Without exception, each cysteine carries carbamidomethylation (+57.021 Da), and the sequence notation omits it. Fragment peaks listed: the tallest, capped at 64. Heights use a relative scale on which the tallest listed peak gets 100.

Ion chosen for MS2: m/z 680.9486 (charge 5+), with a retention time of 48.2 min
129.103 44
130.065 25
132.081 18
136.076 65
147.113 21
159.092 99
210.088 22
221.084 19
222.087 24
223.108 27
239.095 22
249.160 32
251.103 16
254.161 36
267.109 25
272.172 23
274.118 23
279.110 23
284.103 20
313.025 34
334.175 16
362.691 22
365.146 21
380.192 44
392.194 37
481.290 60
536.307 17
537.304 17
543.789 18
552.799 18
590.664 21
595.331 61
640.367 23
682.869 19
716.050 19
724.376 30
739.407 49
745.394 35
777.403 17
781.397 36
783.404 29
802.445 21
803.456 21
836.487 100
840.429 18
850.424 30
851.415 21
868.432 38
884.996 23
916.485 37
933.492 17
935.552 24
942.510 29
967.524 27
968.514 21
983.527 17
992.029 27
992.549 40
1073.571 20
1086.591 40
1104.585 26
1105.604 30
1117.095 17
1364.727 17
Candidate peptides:
#1 PRVQNEGSWNSYVDYKIFLHTNSKAFTAK (confidence 0.99)
Calculated mass: 3399.7000 Da
Precursor mass error: +1.9 ppm
Explained intensity: 55%
Bonds covered: 18 of 28
Species: Homo sapiens
Annotation: 147.11 is y1, 537.30 is y5, 967.52 is y9, 1104.59 is y10, 552.80 is y10^2, 1364.73 is y12, 682.87 is y12^2, 739.41 is y13^2, 803.46 is y14^2, 885.00 is y15^2, 942.51 is y16^2, 992.03 is y17^2, 1073.57 is y18^2, 716.05 is y18^3, 1117.10 is y19^2, 254.16 is b2, 481.29 is b4, 595.33 is b5, 724.38 is b6, 362.69 is b6^2, 781.40 is b7, 868.43 is b8, 129.10 is y1-H2O, 543.79 is y10-H2O^2, 933.49 is y16-H2O^2, 983.53 is y17-NH3^2, 850.42 is b8-H2O, 851.42 is b8-NH3, 840.43 is a8, 223.11 is internal SY-CO, 251.10 is internal SY, 274.12 is internal SW, 365.15 is internal NSY, 136.08 is imm. Y, 159.09 is imm. W

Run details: The biological material was derived from Homo sapiens. The method of fragmentation was HCD.